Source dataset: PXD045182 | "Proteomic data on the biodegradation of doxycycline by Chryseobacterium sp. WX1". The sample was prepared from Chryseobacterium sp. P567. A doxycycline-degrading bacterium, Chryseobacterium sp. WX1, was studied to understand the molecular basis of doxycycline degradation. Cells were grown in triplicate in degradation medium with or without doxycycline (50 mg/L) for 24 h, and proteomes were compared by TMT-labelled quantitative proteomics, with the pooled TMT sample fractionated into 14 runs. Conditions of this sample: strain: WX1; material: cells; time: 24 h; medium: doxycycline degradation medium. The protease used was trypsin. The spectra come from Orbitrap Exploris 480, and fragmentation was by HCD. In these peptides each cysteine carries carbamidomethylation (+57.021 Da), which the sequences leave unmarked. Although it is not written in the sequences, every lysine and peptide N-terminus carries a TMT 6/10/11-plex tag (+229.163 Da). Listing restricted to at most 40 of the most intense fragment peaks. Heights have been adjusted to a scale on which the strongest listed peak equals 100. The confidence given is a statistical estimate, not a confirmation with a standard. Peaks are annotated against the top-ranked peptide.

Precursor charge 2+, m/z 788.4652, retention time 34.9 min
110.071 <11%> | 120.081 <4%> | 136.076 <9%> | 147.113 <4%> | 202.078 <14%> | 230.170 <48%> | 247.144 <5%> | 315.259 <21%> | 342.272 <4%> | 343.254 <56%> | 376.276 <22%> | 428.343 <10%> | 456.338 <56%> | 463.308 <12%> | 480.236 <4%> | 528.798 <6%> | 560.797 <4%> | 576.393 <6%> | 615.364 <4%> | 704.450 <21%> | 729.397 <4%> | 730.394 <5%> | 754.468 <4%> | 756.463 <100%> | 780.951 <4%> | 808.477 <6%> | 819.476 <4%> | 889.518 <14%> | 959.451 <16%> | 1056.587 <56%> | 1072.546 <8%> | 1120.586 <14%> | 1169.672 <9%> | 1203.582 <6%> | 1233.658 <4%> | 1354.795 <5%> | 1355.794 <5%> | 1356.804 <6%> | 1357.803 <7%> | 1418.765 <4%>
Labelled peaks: 230.17 (intact tag); 315.26 (a1); 343.25 (b1); 376.28 (y1); 428.34 (a2); 456.34 (b2); 463.31 (y2); 528.80 (y9-CH4SO(2+)); 560.80 (y9(2+)); 576.39 (y3); 704.45 (y5); 756.46 (prec-CH4SO(2+)); 808.48 (b6-CH4SO); 819.48 (y6); 1056.59 (y9-CH4SO); 1120.59 (y9); 1169.67 (y10-CH4SO)
Proposed sequence: IIPGM(ox)DGALSK, high, 99%
Calculated mass: 1574.9108 Da
Mass error: +3.2 ppm
Share of listed intensity explained: 75%
Bond coverage: 7 of 10
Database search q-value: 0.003
Order not shown by the fragments: P3-M5, G7-A8